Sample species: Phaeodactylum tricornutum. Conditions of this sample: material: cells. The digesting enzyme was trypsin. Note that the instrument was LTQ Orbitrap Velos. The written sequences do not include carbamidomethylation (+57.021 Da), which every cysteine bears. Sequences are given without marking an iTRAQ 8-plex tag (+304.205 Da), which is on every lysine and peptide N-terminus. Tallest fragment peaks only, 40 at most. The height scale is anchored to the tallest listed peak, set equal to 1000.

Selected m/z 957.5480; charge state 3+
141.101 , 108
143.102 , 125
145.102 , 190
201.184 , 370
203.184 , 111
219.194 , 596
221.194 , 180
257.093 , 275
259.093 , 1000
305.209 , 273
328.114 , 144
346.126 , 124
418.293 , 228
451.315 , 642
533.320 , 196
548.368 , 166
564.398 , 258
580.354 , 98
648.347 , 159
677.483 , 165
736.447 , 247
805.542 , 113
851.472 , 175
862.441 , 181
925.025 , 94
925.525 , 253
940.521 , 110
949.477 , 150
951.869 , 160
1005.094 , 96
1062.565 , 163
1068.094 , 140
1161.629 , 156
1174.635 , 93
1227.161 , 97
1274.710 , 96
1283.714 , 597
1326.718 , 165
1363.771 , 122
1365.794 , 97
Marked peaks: 451.32 [y1]; 580.35 [y2]; 736.45 [y4]; 851.47 [y5]; 1005.09 [y13^2]; 1227.16 [y17^2]; 418.29 [b1]; 533.32 [b2]; 648.35 [b3]; 862.44 [b5]; 949.48 [b6]; 1062.57 [b7]; 1161.63 [b8]; 1068.09 [b14^2]; 951.87 [p-NH3^3]; 305.21 [intact tag]
Call: LDDVDSIVQAVQKDGVEK (prob. 99%)
Molecular formula: C104[13C]21H212N31[15N]3O41; Calculated mass: 2869.6165 Da; Bonds covered: 11 of 17; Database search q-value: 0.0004; Protein: Uncharacterized protein (PTTT1_LOCUS14250, A0A8J9S3Q2); Position in protein: 12-29; Neutral mass: 2869.622 Da